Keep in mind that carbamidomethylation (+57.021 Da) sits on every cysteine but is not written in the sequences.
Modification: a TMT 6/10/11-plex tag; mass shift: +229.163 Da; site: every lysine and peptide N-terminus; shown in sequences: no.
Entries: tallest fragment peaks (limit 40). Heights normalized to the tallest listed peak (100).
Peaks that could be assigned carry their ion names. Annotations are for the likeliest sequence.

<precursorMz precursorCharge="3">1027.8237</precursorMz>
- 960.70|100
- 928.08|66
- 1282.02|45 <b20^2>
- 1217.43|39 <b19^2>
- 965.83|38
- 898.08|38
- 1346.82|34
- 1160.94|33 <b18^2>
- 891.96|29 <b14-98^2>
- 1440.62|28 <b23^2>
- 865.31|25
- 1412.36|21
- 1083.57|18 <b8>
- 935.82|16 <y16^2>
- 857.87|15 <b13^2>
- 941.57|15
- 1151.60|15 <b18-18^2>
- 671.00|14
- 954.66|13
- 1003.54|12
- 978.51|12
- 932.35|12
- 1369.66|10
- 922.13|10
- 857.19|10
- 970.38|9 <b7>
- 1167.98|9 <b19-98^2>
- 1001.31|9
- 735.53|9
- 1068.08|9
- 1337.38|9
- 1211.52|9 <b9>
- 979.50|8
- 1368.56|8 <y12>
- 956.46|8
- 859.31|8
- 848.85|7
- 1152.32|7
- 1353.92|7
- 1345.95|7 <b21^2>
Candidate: AIEQADLLQEEDES[+79.9663]PRSVLEEMGLA [strong]
Mods: phosphorylation on S14 | Molecular formula: C124[13C]4H211N31[15N]O51PS | Calculated mass: 3080.4464 Da | Mass error: +0.9 ppm | Explained intensity: 35% | Taxon: Homo sapiens | Precursor neutral mass: 3080.449 Da

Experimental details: Derived from Homo sapiens. Sample details: strain: HEK293T; material: cells; extract: phosphopeptide enrichment (Fe-NTA); fraction: 4. enzyme=trypsin. For these measurements the instrument was Orbitrap Fusion Lumos and fragmentation was done by CID. Fragment masses are of low resolution, good to about 0.5 m/z.